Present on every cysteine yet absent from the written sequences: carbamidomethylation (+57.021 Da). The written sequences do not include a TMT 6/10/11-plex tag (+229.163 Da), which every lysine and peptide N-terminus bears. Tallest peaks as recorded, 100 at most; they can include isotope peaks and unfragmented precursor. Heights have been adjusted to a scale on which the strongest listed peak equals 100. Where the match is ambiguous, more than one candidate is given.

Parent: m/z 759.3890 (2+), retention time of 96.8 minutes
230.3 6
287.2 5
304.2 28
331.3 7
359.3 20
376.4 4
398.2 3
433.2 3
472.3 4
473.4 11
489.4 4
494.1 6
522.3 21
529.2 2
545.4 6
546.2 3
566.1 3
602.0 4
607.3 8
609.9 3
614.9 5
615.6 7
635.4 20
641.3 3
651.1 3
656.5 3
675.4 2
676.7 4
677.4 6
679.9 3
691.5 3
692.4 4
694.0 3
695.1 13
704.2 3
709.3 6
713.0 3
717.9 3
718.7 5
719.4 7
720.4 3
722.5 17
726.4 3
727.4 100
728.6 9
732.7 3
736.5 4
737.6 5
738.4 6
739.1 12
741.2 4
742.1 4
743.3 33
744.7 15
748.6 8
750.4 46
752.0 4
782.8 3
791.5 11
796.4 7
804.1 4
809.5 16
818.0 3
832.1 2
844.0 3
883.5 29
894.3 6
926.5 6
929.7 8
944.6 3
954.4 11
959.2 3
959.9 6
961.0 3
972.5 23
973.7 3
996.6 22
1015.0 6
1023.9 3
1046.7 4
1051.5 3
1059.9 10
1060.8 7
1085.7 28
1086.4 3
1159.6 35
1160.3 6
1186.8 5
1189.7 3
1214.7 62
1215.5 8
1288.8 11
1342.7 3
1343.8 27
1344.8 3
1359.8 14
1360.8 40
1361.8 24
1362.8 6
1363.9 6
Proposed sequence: EYISSYLEER
Estimated confidence: 99%
Modified residues: only the fixed ones
Molecular formula: C65[13C]4H105N14[15N]O23
Theoretical neutral mass: 1516.7612 Da
Residues the ladder does not order: none
Explained peaks: y2-NH3+ 287.2 | y2+ 304.2 | a1+ 331.3 | b1+ 359.3 | b2+ 522.3 | b3+ 635.4 | y5-H2O+ 691.5 | y5-NH3+ 692.4 | y5+ 709.3 | b4+ 722.5 | p-H2O++ 750.4 | b5-H2O+ 791.5 | y6+ 796.4 | b5+ 809.5 | y7+ 883.5 | a6+ 944.6 | b6+ 972.5 | b6+ 13C 973.7 | y8+ 996.6 | b7+ 1085.7 | y9+ 1159.6 | b8+ 1214.7 | b9+ 1343.8 | b9+ 13C 1344.8

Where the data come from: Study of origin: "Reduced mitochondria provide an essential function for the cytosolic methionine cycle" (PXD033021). Taxon: Paratrimastix pyriformis. Sample details: material: cells; tmt channels: differential centrifugation subcellular fractions (LOPIT). The proteins had been digested by trypsin. Fragmentation: CID; instrument: Orbitrap Fusion. Fragment masses are of low resolution, good to about 0.5 m/z.